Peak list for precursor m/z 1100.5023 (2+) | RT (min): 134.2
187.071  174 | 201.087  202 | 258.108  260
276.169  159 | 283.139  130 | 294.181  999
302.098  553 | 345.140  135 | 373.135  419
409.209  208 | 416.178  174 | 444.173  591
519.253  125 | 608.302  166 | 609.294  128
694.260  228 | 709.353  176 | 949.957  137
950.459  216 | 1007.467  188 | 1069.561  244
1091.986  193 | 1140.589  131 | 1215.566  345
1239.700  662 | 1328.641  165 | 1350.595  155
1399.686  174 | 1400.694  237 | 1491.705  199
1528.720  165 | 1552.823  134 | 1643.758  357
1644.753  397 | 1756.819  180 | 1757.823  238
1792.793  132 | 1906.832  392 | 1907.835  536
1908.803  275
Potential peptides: not identified
Observed mass: 2198.990 Da

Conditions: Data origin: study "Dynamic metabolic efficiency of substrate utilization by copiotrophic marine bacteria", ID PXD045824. Species listed for the study: Alteromonas macleodii and Ruegeria pomeroyi DSS-3. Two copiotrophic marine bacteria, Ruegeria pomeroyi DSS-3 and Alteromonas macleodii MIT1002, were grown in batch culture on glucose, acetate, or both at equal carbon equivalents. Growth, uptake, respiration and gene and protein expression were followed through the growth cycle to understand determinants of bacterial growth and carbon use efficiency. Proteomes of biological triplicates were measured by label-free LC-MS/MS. Experimental condition: strain: DSS-3; material: cells; medium: acetate. The proteins were cleaved with trypsin. Mass spectrometer: Orbitrap Fusion.